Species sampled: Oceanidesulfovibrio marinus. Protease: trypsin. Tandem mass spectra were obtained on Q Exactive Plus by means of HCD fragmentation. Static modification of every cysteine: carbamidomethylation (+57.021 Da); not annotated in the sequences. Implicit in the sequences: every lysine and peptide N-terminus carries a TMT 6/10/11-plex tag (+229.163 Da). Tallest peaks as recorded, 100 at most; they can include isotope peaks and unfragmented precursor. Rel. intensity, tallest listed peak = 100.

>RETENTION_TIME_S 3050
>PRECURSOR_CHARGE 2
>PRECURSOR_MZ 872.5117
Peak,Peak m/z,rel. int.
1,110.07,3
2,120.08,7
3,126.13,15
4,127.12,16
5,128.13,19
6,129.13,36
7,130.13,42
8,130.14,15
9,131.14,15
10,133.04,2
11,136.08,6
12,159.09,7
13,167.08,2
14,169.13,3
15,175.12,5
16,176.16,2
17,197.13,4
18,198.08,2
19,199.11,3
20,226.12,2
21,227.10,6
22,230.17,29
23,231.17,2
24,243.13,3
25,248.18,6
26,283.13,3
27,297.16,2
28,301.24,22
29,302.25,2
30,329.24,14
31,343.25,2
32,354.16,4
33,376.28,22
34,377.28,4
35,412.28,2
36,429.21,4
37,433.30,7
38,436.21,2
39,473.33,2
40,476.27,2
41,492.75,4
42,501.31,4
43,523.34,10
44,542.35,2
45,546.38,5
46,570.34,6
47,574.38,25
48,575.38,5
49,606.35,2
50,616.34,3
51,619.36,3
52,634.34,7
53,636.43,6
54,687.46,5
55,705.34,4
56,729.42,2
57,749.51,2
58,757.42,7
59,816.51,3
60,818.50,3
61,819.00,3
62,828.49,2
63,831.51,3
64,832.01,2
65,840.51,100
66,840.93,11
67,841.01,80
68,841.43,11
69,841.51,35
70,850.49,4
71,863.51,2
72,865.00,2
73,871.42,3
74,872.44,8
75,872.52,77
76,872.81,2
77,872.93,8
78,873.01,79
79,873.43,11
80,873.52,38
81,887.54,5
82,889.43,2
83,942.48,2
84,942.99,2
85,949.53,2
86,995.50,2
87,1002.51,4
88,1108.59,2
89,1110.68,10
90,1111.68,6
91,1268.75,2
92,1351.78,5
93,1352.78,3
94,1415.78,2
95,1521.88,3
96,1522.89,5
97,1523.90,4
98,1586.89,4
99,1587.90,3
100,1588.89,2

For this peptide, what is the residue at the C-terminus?
Residue: lysine (K).

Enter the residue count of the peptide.
11 residues long.

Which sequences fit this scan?
VM[Oxidation]GTPTYLLFK (prob. 0.99)

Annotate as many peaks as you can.
immonium F: 120.08
reporter: 126.13
reporter: 127.12
reporter: 128.13
reporter: 129.13
reporter: 130.13
reporter: 130.14
reporter: 131.14
immonium Y: 136.08
tag ion: 230.17
tag ion isotope: 231.17
a1: 301.24
a1 isotope: 302.25
b1: 329.24
y1: 376.28
y1 isotope: 377.28
b2-CH4SO: 412.28
b2: 476.27
y2: 523.34
b4-CH4SO: 570.34
a4: 606.35
b4: 634.34
y3: 636.43
y4: 749.51
prec-CH4SO^2: 840.51
prec-CH4SO^2 isotope: 841.01
prec-CH4SO^2 2nd isotope: 841.51
prec-H2O^2: 863.51
b7: 995.50
b8: 1108.59
y7: 1110.68
y7 isotope: 1111.68
y9: 1268.75
y10-CH4SO: 1351.78
y10-CH4SO isotope: 1352.78
y10: 1415.78

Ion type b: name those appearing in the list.
b1, b2, b4, b7 and b8.